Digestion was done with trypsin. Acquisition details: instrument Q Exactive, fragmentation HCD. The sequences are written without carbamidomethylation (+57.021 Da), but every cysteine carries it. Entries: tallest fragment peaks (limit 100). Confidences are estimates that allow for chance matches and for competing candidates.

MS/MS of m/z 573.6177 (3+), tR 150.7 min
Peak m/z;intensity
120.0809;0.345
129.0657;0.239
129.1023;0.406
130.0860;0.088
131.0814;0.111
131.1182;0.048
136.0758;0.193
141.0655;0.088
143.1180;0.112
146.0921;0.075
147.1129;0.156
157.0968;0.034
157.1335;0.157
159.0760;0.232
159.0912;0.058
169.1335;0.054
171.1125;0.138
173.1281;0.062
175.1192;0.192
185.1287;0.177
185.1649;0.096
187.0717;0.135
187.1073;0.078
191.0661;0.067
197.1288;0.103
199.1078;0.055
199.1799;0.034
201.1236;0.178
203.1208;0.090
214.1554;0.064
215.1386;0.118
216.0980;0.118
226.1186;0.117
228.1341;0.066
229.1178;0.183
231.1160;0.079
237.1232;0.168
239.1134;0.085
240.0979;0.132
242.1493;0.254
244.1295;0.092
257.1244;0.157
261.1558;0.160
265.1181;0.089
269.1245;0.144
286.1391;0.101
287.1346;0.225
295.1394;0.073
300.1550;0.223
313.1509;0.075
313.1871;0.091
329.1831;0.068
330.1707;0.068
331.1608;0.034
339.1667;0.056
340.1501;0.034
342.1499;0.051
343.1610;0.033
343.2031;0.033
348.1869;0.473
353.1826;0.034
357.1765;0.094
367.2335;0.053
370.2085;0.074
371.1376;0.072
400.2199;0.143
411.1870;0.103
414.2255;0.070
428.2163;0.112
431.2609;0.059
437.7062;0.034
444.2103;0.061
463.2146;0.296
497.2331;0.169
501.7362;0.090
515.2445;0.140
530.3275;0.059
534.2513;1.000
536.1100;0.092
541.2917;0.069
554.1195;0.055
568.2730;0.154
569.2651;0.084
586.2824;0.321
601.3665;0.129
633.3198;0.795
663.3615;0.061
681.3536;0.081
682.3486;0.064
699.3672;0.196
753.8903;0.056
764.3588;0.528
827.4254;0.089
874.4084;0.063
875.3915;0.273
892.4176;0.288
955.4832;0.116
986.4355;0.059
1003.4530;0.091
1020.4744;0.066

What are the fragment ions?
- 147.1129: y1
- 261.1558: y2
- 131.0814: y2++
- 348.1869: y3
- 463.2146: y4
- 534.2513: y5
- 633.3198: y6
- 764.3588: y7
- 892.4176: y8
- 1020.4744: y9
- 159.0760: b2
- 287.1346: b3
- 400.2199: b4
- 515.2445: b5
- 586.2824: b6
- 699.3672: b7
- 827.4254: b8
- 955.4832: b9
- 129.1023: y1-H2O
- 130.0860: y1-NH3
- 244.1295: y2-NH3
- 331.1608: y3-NH3
- 874.4084: y8-H2O
- 875.3915: y8-NH3
- 437.7062: y8-H2O++
- 1003.4530: y9-NH3
- 501.7362: y9-H2O++
- 141.0655: b2-H2O
- 269.1245: b3-H2O
- 497.2331: b5-H2O
- 568.2730: b6-H2O
- 681.3536: b7-H2O
- 143.1180: int. VA-CO
- 157.1335: int. AL-CO
- 171.1125: int. VA
- 185.1287: int. AL
- 187.0717: int. DA
- 201.1236: int. LD-CO
- 203.1208: int. MV-CO
- 214.1554: int. QL-CO
- 216.0980: int. SQ
- 229.1178: int. LD
- 231.1160: int. MV
- 242.1493: int. QL
- 257.1244: int. QQ
- 286.1391: int. VAD
- 300.1550: int. LDA
- 313.1871: int. ALQ
- 329.1831: int. SQL
- 357.1765: int. QLD
- 370.2085: int. LQQ
- 428.2163: int. QLDA
- 444.2103: int. SQLD

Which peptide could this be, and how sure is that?
ASQLDALQQMVADSNK - 99%